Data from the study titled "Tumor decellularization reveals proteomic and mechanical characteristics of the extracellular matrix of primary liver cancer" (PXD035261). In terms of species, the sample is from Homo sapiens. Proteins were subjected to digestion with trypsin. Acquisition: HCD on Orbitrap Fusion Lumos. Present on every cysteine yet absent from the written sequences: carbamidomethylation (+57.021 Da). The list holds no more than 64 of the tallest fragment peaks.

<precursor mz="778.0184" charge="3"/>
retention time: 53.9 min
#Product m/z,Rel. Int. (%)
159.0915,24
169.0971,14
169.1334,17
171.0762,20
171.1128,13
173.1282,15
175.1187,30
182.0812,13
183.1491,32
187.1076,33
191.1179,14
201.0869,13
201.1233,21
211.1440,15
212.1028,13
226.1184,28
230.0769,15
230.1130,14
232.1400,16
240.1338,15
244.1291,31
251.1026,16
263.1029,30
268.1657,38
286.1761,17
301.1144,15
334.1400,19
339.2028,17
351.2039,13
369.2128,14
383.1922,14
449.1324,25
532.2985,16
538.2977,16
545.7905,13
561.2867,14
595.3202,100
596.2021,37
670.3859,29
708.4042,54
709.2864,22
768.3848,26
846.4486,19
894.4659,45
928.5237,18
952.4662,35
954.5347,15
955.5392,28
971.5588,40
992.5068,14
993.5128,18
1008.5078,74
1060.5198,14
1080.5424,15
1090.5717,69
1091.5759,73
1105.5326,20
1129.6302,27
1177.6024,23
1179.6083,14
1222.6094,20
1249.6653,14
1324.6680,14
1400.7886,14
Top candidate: DAM[Oxidation]DFINDATDVNDALGYVTR, 99%
Mods: oxidation on M3 | Precursor error: +0.4 ppm | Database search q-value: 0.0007 | Taxon: Homo sapiens | Observed mass: 2331.033 Da
Peak annotations: 175.1187: y1 | 301.1144: int. NDA | 449.1324: b4 | 538.2977: y4 | 595.3202: y5 | 596.2021: b5 | 708.4042: y6 | 709.2864: b6 | 894.4659: y8 | 1008.5078: y9 | 1222.6094: y11